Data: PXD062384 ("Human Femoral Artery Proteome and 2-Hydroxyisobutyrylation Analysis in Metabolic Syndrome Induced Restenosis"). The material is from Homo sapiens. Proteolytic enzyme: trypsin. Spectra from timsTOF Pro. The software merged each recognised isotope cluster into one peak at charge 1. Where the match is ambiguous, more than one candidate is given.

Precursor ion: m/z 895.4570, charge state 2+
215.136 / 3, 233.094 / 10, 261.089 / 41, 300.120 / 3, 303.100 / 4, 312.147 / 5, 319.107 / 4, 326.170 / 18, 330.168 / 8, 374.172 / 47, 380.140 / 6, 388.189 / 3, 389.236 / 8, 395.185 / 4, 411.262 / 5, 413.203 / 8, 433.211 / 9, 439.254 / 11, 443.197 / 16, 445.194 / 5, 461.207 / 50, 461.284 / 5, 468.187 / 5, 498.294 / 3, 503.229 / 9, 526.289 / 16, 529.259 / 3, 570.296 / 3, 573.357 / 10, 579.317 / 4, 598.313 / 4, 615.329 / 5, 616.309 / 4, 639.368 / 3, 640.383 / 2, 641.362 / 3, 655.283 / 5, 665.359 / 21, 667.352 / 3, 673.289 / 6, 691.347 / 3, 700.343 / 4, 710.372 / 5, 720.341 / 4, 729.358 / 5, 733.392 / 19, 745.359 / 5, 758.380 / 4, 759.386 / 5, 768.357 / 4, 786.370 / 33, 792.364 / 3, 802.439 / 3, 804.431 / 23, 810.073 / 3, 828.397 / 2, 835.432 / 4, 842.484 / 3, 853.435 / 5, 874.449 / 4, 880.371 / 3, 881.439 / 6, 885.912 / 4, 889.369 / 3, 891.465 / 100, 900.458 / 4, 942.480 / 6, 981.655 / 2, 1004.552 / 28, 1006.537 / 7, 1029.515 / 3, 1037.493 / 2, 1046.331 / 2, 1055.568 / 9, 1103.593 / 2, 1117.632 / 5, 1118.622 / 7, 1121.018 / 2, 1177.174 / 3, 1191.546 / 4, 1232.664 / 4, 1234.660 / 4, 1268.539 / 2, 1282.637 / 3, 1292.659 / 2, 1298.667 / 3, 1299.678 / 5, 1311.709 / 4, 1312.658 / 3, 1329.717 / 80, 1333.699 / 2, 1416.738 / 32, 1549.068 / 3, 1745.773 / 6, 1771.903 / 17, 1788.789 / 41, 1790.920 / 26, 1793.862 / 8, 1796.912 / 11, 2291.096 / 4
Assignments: a(2) (233.094) | b(2) (261.089) | SPD internal (300.120) | SAC(+57.02) internal (319.107) | PDL internal (326.170) | ELS internal (330.168) | b(3) (374.172) | y(3) (389.236) | LSPD internal (413.203) | a(4) (433.211) | PDLI internal (439.254) | b(4)-H2O (443.197) | b(4) (461.207) | PDLIS internal (526.289) | y(5) (573.357) | b(6)-H2O (655.283) | y(12)^2 (665.359) | b(6) (673.289) | y(6) (733.392) | a(7) (758.380) | b(7)-H2O (768.357) | b(7) (786.370) | y(7) (804.431) | y(8)-NH3 (874.449) | b(8)-H2O (881.439) | y(8) (891.465) | y(9) (1004.552) | y(10) (1117.632) | y(11) (1232.664) | y(12)-H2O (1311.709) | y(12)-NH3 (1312.658) | y(12) (1329.717) | y(13) (1416.738)
ID: MELSPDLISAC(+57.02)LALEK (confidence 99%)
Modified residues: carbamidomethylation on C11
Molecular formula: C77H132N18O26S2
Monoisotopic mass: 1788.9002 Da
Intensity explained: 65%
Cleavages seen: 11 of 15
Species: Homo sapiens
Order taken from the database: M1-E2, L12-A13, L14-K16